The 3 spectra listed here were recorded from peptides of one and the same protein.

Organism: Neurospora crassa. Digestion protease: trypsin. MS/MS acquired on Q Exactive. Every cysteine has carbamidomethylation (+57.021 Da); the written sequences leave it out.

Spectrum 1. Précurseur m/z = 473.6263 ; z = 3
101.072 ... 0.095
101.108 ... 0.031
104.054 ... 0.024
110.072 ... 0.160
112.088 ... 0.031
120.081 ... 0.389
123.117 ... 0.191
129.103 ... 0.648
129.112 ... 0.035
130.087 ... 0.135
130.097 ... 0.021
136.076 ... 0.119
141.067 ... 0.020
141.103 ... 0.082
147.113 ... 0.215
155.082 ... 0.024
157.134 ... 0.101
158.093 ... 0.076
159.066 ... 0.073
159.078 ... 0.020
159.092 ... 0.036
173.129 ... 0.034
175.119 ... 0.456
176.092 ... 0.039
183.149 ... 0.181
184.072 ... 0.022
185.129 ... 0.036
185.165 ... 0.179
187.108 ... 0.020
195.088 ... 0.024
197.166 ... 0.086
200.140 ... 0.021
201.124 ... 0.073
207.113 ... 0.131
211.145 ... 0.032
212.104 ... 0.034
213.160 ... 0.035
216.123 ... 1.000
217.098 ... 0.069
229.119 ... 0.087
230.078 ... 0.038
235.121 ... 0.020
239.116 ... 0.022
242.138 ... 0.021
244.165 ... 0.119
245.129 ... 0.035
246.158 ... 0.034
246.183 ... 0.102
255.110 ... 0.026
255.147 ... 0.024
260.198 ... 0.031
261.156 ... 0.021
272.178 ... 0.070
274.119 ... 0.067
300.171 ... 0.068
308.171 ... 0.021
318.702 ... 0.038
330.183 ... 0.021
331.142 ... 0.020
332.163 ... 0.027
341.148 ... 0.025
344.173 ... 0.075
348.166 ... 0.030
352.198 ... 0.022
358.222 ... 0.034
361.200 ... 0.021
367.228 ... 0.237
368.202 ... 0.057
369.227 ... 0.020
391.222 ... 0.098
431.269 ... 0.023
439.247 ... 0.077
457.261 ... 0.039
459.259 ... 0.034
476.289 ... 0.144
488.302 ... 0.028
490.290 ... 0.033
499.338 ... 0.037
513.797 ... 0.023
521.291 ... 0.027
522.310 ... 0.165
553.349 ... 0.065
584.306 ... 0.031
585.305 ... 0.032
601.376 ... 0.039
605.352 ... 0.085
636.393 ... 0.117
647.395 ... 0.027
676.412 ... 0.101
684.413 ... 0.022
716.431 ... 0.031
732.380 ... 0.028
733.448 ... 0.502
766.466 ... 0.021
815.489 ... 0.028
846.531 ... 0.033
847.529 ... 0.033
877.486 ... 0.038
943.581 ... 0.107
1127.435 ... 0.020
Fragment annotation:
- y1, 147.113
- y2, 244.165
- y4, 499.338
- y5, 636.393
- y5 2+, 318.702
- y6, 733.448
- y6 2+, 367.228
- y7, 846.531
- y8, 943.581
- b4, 476.289
- y1-H2O, 129.103
- y1-NH3, 130.087
- y6-NH3, 716.431
- b4-NH3, 459.259
- a1, 101.108
- int. SFP, 332.163
- int. PHR, 391.222
- int. PHRV, 490.290
- Imm-H, 110.072
- Imm-R-NH3, 112.088
- Imm-F, 120.081
- Imm-R, 129.112
- y7 isotope, 847.529
Sequence: KLSFPLPHRVPK
P(correct): 0.99
Close rivals: nothing close

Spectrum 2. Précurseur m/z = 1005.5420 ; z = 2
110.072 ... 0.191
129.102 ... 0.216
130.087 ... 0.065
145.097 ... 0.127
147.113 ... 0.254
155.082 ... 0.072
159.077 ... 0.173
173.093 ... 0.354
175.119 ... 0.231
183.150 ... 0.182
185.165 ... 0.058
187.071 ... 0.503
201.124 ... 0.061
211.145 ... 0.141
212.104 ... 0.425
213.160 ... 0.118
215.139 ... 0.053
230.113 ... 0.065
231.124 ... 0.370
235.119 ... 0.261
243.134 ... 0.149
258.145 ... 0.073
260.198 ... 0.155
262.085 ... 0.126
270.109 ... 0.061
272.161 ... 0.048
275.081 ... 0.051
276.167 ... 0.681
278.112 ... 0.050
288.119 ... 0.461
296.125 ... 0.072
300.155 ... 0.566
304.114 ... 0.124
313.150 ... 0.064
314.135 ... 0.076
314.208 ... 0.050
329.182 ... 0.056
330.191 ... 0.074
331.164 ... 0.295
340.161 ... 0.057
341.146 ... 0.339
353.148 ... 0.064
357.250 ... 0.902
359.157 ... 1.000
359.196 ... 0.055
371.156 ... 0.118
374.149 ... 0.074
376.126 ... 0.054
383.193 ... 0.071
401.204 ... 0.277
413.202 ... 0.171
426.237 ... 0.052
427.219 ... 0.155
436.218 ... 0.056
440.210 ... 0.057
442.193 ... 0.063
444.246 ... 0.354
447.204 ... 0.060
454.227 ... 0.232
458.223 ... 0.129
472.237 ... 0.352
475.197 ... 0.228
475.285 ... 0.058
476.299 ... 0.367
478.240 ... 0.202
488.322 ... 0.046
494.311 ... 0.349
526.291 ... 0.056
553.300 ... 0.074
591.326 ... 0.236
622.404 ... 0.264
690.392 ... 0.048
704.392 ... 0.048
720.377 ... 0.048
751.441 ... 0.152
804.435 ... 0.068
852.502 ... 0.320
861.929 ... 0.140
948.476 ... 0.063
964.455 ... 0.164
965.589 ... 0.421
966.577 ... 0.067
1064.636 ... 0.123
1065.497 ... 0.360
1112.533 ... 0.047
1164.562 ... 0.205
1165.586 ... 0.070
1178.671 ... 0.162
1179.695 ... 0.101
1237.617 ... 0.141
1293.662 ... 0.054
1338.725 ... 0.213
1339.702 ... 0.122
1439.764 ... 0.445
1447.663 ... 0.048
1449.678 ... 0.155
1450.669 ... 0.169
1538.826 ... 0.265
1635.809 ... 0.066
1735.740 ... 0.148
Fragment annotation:
- y1, 147.113
- y2, 260.198
- y3, 357.250
- y4, 494.311
- y5, 622.404
- y6, 751.441
- y7, 852.502
- y8, 965.589
- y9, 1064.636
- y10, 1178.671
- y11, 1338.725
- y12, 1439.764
- y12 2+, 720.377
- y13, 1538.826
- b2, 173.093
- b3, 230.113
- b4, 359.157
- b5, 472.237
- y1-H2O, 129.102
- y1-NH3, 130.087
- y4-H2O, 476.299
- b2-H2O, 155.082
- b3-H2O, 212.104
- b4-H2O, 341.146
- b5-H2O, 454.227
- b6-H2O, 553.300
- b15-H2O, 1635.809
- a2, 145.097
- a4, 331.164
- a5, 444.246
- int. TG, 159.077
- int. PL-CO, 183.150
- int. IV-CO, 185.165
- int. GE, 187.071
- int. VT, 201.124
- int. PL, 211.145
- int. IV, 213.160
- int. IT, 215.139
- int. HP, 235.119
- int. EI, 243.134
- int. EK, 258.145
- int. TC, 262.085
- int. TGE-H2O, 270.109
- int. CN, 275.081
- int. TGE, 288.119
- int. GEI, 300.155
- int. IVT, 314.208
- int. CNV, 374.149
- int. TCN, 376.126
- int. TGEI, 401.204
- int. VTCN, 475.197
- Imm-H, 110.072
Sequence: ATGEIVTCNVITEKHPLK
P(correct): 0.99
Close rivals: nothing close

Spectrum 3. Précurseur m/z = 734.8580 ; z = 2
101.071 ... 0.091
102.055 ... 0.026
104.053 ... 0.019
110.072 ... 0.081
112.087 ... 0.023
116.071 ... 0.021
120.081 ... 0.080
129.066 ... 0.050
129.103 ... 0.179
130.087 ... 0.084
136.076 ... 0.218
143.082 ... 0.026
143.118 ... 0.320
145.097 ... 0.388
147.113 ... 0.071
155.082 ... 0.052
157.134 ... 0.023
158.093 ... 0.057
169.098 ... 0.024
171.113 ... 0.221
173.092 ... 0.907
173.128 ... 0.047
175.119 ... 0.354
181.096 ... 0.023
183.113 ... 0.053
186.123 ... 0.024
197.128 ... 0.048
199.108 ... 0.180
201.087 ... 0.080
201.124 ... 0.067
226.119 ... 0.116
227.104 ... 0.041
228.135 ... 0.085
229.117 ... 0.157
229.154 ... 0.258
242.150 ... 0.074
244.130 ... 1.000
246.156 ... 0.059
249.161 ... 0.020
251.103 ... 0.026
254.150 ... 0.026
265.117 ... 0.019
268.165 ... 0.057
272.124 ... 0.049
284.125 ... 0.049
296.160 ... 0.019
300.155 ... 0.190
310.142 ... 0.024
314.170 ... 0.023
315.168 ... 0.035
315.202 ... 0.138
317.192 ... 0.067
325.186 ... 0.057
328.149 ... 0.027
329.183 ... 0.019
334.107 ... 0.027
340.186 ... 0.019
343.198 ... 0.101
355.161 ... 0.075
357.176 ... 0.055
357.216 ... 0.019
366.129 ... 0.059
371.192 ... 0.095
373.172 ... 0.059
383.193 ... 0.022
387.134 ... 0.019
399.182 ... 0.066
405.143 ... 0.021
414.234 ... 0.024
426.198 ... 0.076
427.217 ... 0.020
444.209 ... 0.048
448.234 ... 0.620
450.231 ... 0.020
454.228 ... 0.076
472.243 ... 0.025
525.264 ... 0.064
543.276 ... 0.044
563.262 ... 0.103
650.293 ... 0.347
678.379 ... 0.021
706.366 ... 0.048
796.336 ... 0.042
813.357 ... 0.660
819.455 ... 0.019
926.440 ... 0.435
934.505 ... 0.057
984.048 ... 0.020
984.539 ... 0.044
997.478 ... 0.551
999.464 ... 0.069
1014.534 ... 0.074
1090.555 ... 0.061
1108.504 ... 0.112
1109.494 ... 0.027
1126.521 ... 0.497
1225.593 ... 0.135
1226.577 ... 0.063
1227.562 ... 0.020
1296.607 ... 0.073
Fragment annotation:
- y1, 175.119
- y2, 246.156
- y3, 317.192
- y4, 448.234
- y5, 563.262
- y6, 650.293
- y7, 813.357
- y8, 926.440
- y9, 997.478
- y10, 1126.521
- y11, 1225.593
- b2, 173.092
- b3, 244.130
- b4, 343.198
- b5, 472.243
- b6, 543.276
- y1-NH3, 158.093
- y7-NH3, 796.336
- y10-H2O, 1108.504
- y10-NH3, 1109.494
- b2-H2O, 155.082
- b3-H2O, 226.119
- b4-H2O, 325.186
- b5-H2O, 454.228
- b6-H2O, 525.264
- a2, 145.097
- a4, 315.202
- int. AA, 143.082
- int. AV-CO, 143.118
- int. AV, 171.113
- int. EA, 201.087
- int. VE-CO, 201.124
- int. VE, 229.117
- int. AAV, 242.150
- int. YS, 251.103
- int. EAL-H2O, 296.160
- int. AVE, 300.155
- int. EAL, 314.170
- int. SDM, 334.107
- int. YSD, 366.129
- int. AAVE, 371.192
- int. SDMA, 405.143
- Imm-E, 102.055
- Imm-M, 104.053
- Imm-R-NH3, 112.087
- Imm-Y, 136.076
Sequence: TAAVEALYSDMAAR
P(correct): 0.99
Close rivals: nothing close

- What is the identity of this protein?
  60S ribosomal protein L20 (NCU08389, V5IQT8).

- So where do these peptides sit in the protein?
  ATGEIVTCNVITEKHPLK (54-71), TAAVEALYSDMAAR (100-113), KLSFPLPHRVPK (147-158).

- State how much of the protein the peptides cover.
  Covered: 44 of 174 residues = 25%.